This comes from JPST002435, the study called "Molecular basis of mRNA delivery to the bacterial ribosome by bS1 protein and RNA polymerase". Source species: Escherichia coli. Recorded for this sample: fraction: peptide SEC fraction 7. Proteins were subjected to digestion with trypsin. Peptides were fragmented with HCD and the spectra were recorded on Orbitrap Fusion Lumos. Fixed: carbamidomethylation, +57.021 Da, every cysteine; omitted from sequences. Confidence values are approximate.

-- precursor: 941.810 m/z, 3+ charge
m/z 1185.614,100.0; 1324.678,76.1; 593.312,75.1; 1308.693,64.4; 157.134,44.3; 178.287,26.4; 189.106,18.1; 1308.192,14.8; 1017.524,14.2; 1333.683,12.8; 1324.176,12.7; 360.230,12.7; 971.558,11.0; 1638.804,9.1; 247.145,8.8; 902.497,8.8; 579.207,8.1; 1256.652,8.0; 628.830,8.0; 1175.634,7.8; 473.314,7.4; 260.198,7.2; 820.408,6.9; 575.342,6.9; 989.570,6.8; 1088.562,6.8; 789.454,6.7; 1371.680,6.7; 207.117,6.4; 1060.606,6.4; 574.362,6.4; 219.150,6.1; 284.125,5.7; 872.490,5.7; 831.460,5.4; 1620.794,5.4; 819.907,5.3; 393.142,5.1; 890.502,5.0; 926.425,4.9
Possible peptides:
1. FVLLTSGATVADYNDAPADAQQSEVLK (secure, 99%)
PTMs: none | Explained intensity: 55% | Bonds covered: 18 of 26 | From protein: Isoleucine--tRNA ligase (ileS, Q8XA49) | Measured neutral mass: 2822.408 Da | Residues the ladder does not order: F1-V2, S6-A8, Y13-N14, S23-V25, L26-K27
Ion assignments: 260.198 is y2+ | 575.342 is y5+ | 831.460 is y7+ | 902.497 is y8+ | 1017.524 is y9+ | 1088.562 is y10+ | 1185.614 is y11+ | 593.312 is y11++ | 1256.652 is y12+ | 628.830 is y12++ | 1371.680 is y13+ | 247.145 is b2+ | 360.230 is b3+ | 473.314 is b4+ | 574.362 is b5+ | 789.454 is b8+ | 890.502 is b9+ | 989.570 is b10+ | 1060.606 is b11+ | 1175.634 is b12+ | 1638.804 is b16+ | 872.490 is b9-H2O+ | 971.558 is b10-H2O+ | 1620.794 is b16-H2O+ | 219.150 is a2+ | 284.125 is DAP internal | 393.142 is DYN internal